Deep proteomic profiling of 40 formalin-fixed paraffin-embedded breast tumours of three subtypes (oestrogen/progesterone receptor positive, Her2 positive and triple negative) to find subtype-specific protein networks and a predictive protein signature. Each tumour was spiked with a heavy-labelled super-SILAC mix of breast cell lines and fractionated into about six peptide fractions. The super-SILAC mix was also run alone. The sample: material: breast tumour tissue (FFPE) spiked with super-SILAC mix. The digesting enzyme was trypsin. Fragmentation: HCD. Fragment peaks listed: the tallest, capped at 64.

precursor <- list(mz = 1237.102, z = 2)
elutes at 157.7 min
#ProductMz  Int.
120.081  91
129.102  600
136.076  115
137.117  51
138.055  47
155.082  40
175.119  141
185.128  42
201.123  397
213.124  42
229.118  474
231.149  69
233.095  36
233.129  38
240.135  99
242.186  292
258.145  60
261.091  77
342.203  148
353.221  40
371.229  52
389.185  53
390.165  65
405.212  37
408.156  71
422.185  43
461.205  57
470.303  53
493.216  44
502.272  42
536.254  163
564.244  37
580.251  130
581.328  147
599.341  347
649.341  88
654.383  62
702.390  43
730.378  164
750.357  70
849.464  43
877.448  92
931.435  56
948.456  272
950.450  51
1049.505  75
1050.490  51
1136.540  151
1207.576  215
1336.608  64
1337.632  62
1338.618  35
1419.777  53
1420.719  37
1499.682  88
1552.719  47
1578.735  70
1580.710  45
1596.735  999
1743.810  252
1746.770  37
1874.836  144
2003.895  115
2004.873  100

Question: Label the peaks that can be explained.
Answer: 175.119 y1; 422.185 y3; 493.216 y4; 580.251 y5; 750.357 y7; 948.456 y9; 1049.505 y10; 1136.540 y11; 1207.576 y12; 1336.608 y13; 1499.682 y14; 1596.735 y15; 1743.810 y16; 1874.836 y17; 2003.895 y18; 229.118 b2; 342.203 b3; 470.303 b4; 599.341 b5; 730.378 b6; 877.448 b7; 1337.632 b11; 931.435 y9-NH3; 1578.735 y15-H2O; 581.328 b5-H2O; 201.123 a2; 702.390 a6; 233.095 int(EM-CO); 240.135 int(KE-H2O); 242.186 int(LK); 258.145 int(KE); 261.091 int(EM); 353.221 int(LKE-H2O); 371.229 int(LKE); 389.185 int(KEM); 390.165 int(PYE); 408.156 int(EMF); 461.205 int(PYEA); 502.272 int(LKEM); 536.254 int(KEMF); 120.081 imm F; 136.076 imm Y

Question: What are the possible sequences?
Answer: DILKEMFPYEASTPTGISASC[Carbamidomethyl]R (confident, 99%)

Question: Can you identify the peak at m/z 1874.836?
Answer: The ion y17 gives the peak at m/z 1874.836; it corresponds to the last 17 residues (MFPYEASTPTGISASCR), charge 1+.

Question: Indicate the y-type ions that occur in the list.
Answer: y1, y3, y4, y5, y7, y9, y10, y11, y12, y13, y14, y15, y16, y17 and y18.

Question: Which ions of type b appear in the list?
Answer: b2, b3, b4, b5, b6, b7 and b11.

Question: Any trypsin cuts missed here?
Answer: Missed sites: 1, after K4.